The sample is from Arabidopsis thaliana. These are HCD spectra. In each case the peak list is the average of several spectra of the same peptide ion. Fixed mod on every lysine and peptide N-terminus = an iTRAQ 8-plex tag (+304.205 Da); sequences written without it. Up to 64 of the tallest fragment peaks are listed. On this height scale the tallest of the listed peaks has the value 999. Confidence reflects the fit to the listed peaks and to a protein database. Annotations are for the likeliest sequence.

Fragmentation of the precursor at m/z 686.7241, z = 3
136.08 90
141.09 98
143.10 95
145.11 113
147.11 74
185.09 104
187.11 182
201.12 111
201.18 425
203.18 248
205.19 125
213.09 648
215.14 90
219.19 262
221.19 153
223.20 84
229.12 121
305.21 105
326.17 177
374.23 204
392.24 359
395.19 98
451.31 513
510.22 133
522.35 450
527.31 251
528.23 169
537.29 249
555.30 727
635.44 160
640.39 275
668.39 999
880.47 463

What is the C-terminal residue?
Lysine, symbol K.

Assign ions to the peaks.
immonium Y: 136.08
internal-PD-CO: 185.09
internal-LS: 201.12
internal-PD: 213.09
internal-DL: 229.12
intact tag: 305.21
internal-LPD: 326.17
y4-NH3++: 374.23
b1+: 392.24
y1+: 451.31
y2+: 522.35
a2+: 527.31
internal-PDLSD: 528.23
b2-H2O+: 537.29
b2+: 555.30
y3+: 635.44
a3+: 640.39
b3+: 668.39
b5+: 880.47

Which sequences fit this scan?
SYLPDLSDVELAK
Match probability: 99%